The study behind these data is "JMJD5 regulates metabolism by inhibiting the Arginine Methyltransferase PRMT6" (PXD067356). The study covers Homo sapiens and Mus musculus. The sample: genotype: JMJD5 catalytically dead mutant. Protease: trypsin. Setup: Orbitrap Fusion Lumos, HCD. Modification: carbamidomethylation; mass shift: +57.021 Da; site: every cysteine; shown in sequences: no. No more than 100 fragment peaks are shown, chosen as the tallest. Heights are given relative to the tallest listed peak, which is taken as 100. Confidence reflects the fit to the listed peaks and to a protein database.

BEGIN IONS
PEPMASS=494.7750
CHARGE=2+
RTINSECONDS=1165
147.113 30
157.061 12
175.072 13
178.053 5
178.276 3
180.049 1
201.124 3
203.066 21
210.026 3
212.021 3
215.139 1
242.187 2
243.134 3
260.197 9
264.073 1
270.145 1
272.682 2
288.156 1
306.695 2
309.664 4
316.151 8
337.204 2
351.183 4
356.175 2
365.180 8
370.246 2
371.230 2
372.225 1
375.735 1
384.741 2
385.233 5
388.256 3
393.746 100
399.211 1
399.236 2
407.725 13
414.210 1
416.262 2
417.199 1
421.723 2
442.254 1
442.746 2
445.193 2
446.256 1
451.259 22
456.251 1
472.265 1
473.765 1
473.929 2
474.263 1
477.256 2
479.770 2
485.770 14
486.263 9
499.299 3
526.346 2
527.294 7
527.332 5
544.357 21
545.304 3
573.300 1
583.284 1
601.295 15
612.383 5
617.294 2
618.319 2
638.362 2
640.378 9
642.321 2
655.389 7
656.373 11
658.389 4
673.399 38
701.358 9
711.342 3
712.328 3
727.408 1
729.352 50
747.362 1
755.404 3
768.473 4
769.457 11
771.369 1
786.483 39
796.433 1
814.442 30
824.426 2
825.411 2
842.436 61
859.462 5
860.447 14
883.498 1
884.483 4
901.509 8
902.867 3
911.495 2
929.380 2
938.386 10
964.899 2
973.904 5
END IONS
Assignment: SDLERQLK (0.99)
Chemical formula: C41H73N13O15
Theoretical neutral mass: 987.5349 Da
Mass error: +0.5 ppm
Intensity explained: 80%
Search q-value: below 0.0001
Precursor neutral mass: 987.535 Da
Residues whose order the peaks leave open: none
Peaks accounted for:
ion	m/z
y6 2+	393.746
b7	842.436
b6	729.352
y6	786.483
y5	673.399
y1	147.113
a7	814.442
y7 2+	451.259
y4	544.357
b2	203.066
b5	601.295
p-H2O 2+	485.770
a2	175.072
y5-NH3	656.373
y6-NH3	769.457
y2	260.197
p-NH3 2+	486.263
a6	701.358
b6 2+	365.180
b3	316.151
y7	901.509
int LERQ	527.294
y5-H2O	655.389
y6-NH3 2+	385.233
y4-NH3	527.332
y6-H2O	768.473
y7-NH3	884.483
int LE	243.134
b6-H2O	711.342
y3	388.256
b6-NH3	712.328
y3-NH3	371.230
y5 2+	337.204
b7-H2O	824.426
b7-NH3	825.411
y4-H2O	526.346
y7-NH3 2+	442.746
b4	445.193
y2-H2O	242.187
b7 2+	421.723
y3-H2O	370.246
b6-H2O 2+	356.175
int LER	399.236
y6-H2O 2+	384.741
y4 2+	272.682
int ERQ	414.210
a3	288.156
int LE-CO	215.139
b5-H2O	583.284
y7-H2O	883.498
a5	573.300
y7-H2O 2+	442.254
a4	417.199